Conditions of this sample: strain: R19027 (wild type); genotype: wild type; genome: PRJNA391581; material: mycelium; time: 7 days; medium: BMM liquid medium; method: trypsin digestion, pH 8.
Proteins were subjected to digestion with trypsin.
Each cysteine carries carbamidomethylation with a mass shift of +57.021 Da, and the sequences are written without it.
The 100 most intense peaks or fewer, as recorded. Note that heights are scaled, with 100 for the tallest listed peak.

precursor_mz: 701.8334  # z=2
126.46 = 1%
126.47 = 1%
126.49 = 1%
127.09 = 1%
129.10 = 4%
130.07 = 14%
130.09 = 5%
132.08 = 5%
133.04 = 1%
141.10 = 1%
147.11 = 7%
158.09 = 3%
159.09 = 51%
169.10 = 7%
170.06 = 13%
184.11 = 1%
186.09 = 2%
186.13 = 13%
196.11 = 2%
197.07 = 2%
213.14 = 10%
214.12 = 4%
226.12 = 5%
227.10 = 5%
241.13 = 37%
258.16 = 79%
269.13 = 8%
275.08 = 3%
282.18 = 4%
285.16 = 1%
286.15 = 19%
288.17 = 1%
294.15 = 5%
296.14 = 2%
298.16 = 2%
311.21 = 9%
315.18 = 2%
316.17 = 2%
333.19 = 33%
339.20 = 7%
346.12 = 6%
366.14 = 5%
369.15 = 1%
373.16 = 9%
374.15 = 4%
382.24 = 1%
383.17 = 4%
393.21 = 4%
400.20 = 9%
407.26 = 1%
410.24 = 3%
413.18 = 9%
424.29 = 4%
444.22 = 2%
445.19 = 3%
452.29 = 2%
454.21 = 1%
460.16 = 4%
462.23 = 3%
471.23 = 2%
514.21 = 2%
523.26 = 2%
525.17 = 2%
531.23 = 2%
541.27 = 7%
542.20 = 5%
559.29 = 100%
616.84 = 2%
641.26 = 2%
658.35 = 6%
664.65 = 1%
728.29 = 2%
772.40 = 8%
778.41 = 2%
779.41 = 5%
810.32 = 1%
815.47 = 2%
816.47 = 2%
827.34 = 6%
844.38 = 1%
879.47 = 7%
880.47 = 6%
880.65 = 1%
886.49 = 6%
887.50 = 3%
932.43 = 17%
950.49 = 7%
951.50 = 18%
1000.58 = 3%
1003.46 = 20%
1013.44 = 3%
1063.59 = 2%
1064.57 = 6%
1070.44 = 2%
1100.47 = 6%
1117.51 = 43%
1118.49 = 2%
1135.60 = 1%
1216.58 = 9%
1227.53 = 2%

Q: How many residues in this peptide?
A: Residues: 11.

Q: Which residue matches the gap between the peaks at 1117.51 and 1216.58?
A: The gap is 99.07, which matches valine (V), residue mass 99.07.

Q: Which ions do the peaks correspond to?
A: 147.11 y(1), 333.19 y(2), 462.23 y(3), 559.29 y(4), 658.35 y(5), 772.40 y(6), 932.43 y(7), 1003.46 y(8), 1117.51 y(9), 1216.58 y(10), 286.15 b(2), 400.20 b(3), 471.23 b(4), 844.38 b(7), 129.10 y(1)-H2O, 130.09 y(1)-NH3, 315.18 y(2)-H2O, 316.17 y(2)-NH3, 444.22 y(3)-H2O, 541.27 y(4)-H2O, 1100.47 y(9)-NH3, 383.17 b(3)-NH3, 454.21 b(4)-NH3, 728.29 b(6)-NH3, 827.34 b(7)-NH3, 258.16 a(2), 158.09 int NA-CO, 186.09 int NA, 214.12 int VN, 227.10 int PE, 275.08 int CN, 285.16 int VNA, 346.12 int NAC, 374.15 int CNV, 413.18 int PEW, 445.19 int VNAC, 460.16 int NACN, 133.04 imm(C(cam)), 159.09 imm(W)

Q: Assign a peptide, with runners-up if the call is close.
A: WVNACNVPEWK
Reliability: 0.99
Probably co-isolated: IGPALATGNTIVM[Oxidation]K/2 at m/z 701.39, with 294.15 y(2), 339.20 b(4), 393.21 y(3), 452.29 b(5), 778.41 y(7), 950.49 y(9), 1063.59 y(10)